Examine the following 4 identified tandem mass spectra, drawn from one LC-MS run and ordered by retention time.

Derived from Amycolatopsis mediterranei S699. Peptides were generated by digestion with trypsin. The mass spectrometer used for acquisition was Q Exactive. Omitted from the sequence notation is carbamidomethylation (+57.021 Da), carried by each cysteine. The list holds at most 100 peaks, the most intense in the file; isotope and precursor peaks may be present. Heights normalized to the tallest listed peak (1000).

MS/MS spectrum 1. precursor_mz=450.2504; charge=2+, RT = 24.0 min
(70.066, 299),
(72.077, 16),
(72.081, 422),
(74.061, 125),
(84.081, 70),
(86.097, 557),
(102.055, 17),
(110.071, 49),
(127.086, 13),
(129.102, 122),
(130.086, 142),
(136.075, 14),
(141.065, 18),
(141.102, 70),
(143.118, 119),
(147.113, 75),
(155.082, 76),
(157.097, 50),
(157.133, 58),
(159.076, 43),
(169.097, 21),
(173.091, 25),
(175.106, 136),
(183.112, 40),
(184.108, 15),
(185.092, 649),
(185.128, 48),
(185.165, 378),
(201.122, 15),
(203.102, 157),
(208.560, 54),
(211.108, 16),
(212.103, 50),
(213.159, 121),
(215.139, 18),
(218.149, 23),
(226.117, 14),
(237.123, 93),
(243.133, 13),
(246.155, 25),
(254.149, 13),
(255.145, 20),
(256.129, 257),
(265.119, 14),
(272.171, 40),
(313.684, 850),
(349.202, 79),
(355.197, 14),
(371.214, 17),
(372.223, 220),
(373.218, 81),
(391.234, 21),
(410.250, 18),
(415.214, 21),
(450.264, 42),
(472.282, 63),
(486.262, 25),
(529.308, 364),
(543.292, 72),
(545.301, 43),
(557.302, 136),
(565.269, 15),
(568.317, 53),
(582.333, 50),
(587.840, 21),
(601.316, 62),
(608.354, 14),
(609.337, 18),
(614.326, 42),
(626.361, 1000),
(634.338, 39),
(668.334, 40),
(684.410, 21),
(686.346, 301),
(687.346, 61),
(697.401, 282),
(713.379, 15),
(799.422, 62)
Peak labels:
mz,ion
272.17,y2 +PR
373.22,y3 +T
472.28,y4 +V
529.31,y5 +G
626.36,y6 +P
313.68,y6(2+)
697.40,y7 +A
349.20,y7(2+)
203.10,b2 +TT
255.15,y2-17
608.35,y6-18
609.34,y6-17
185.09,b2-18
256.13,b3-18
74.06,a1
175.11,a2
127.09,internal-PG-28
129.10,internal-GV-28
141.10,internal-AP-28
155.08,internal-PG
157.10,internal-GV
169.10,internal-AP
173.09,internal-TA
183.11,internal-VT-18
201.12,internal-VT
226.12,internal-APG
254.15,internal-PGV
355.20,internal-PGVT
70.07,imm P
72.08,imm V
Peptide call: TTAPGVTPR
Confidence in the match: 0.99
Not ruled out: none in contention
Modified residues: none
Backbone bonds with an ion: 6 of 8
Protein: DNTP-hexose glycosyl transferase (RAM_03265, A0A9R0NR83)
Residues: 76-84
Residues the ladder does not order: P8-R9

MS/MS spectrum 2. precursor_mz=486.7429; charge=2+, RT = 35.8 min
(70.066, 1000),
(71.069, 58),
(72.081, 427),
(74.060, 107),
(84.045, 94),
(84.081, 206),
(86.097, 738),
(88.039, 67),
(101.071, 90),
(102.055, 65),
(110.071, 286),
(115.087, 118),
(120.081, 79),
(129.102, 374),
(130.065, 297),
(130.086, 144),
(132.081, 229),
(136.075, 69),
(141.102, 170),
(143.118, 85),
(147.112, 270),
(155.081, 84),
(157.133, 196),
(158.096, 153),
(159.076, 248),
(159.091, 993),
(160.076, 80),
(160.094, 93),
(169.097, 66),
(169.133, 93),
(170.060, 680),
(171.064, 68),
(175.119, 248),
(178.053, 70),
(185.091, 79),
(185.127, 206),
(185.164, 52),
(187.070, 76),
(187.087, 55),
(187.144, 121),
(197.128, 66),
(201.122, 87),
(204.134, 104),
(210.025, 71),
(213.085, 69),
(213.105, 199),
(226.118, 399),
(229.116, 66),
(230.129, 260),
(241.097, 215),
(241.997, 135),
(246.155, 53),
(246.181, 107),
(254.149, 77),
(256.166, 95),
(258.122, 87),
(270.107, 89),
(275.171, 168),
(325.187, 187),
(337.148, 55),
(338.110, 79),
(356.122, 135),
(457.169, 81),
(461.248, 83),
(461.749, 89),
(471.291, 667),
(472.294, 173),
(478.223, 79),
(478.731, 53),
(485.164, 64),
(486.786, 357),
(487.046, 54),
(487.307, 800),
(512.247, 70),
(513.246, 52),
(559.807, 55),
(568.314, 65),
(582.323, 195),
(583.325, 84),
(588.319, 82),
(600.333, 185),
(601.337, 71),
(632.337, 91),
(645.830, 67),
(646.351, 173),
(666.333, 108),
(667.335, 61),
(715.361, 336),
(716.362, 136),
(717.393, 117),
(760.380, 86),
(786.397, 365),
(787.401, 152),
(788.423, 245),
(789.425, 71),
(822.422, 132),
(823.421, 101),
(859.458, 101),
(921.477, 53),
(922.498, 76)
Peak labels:
mz,ion
147.11,y1 +K
246.18,y2 +V
471.29,y4 +PQ
600.33,y5 +E
715.36,y6 +D
786.40,y7 +A
258.12,b2 +WA
129.10,y1-18
130.09,y1-17
582.32,y5-18
230.13,a2
325.19,internal-PQV
70.07,imm P
72.08,imm V
84.05,imm E-18
84.08,imm K-17
88.04,imm D
101.07,imm Q
102.06,imm E
159.09,imm W
71.07,imm P+i
160.09,imm W+i
472.29,y4+i
583.33,y5-18+i
601.34,y5+i
716.36,y6+i
787.40,y7+i
Peptide call: WADEPQVK
Confidence in the match: 0.99
Not ruled out: none in contention
Modified residues: none
Backbone bonds with an ion: 6 of 7
Protein: Aminotransferase (RAM_12395, A0A9R0NUL8)
Residues: 117-124
Residues the ladder does not order: P5-Q6

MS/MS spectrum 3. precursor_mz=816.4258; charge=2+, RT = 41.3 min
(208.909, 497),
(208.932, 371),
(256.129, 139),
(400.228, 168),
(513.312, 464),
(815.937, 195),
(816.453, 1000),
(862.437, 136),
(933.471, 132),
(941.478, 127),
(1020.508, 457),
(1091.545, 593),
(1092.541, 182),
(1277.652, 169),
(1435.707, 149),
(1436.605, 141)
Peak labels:
mz,ion
400.23,y4
513.31,y5 +L
862.44,y8 +YAD
1020.51,y10 +SA
1091.55,y11 +A
1277.65,y13 +SV
1435.71,y15 +SA
933.47,b10
256.13,internal-PSA
1092.54,y11+i
Peptide call: VPSASVASAYADLPAGR
Confidence in the match: 0.99
Not ruled out: none in contention
Modified residues: none
Backbone bonds with an ion: 8 of 16
Protein: Luciferase-like domain-containing protein (RAM_14195, A0A9R0NVA6)
Residues: 67-83
Residues the ladder does not order: V1-P2, S3-A4, S5-V6, S8-A9, A11-D12, P14-R17

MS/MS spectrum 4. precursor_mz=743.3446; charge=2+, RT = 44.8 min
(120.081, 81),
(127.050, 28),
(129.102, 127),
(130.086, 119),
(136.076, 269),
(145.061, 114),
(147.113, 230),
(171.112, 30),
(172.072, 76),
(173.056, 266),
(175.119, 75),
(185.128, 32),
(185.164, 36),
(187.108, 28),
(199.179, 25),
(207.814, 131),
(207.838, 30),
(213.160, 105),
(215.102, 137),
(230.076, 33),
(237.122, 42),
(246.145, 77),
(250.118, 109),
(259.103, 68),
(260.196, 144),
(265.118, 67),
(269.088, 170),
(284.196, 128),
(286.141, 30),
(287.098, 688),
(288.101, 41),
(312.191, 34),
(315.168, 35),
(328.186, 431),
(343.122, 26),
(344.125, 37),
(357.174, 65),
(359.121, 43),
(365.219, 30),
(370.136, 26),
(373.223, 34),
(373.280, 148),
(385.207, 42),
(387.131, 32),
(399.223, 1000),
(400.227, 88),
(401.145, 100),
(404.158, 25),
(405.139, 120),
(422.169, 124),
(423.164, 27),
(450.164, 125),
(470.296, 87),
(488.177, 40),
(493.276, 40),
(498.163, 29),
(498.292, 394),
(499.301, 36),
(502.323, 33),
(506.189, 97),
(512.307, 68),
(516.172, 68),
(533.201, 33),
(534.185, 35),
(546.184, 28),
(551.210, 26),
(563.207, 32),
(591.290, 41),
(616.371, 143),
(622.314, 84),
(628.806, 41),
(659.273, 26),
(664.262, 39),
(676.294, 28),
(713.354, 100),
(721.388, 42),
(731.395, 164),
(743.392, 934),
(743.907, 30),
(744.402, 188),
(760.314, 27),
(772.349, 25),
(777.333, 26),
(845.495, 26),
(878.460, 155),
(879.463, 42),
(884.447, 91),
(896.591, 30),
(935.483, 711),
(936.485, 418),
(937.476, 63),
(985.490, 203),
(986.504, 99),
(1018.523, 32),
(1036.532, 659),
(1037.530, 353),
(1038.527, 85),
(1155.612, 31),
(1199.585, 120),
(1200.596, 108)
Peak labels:
mz,ion
147.11,y1 +K
260.20,y2 +L
373.28,y3 +L
502.32,y4 +E
616.37,y5 +N
731.40,y6 +D
878.46,y7 +F
935.48,y8 +G
1036.53,y9 +T
1199.59,y10 +Y
173.06,b2 +DG
287.10,b3 +N
450.16,b4 +Y
551.21,b5 +T
129.10,y1-18
130.09,y1-17
1018.52,y9-18
591.29,y10-18(2+)
269.09,b3-18
533.20,b5-18
534.19,b5-17
145.06,a2
259.10,a3
422.17,a4
172.07,internal-GN
230.08,internal-DN
237.12,internal-YT-28
265.12,internal-YT
357.17,internal-NEL
359.12,internal-DNE
506.19,internal-FDNE
120.08,imm F
136.08,imm Y
288.10,b3+i
879.46,y7+i
936.49,y8+i
1037.53,y9+i
1038.53,y9+2i
1200.60,y10+i
Peptide call: DGNYTGFDNELLK
Confidence in the match: 0.99
Not ruled out: none in contention
Modified residues: none
Backbone bonds with an ion: 11 of 12
Protein: ABC transporter substrate-binding protein (RAM_46495, A0A9R0P7P3)
Residues: 44-56
Residues the ladder does not order: D1-G2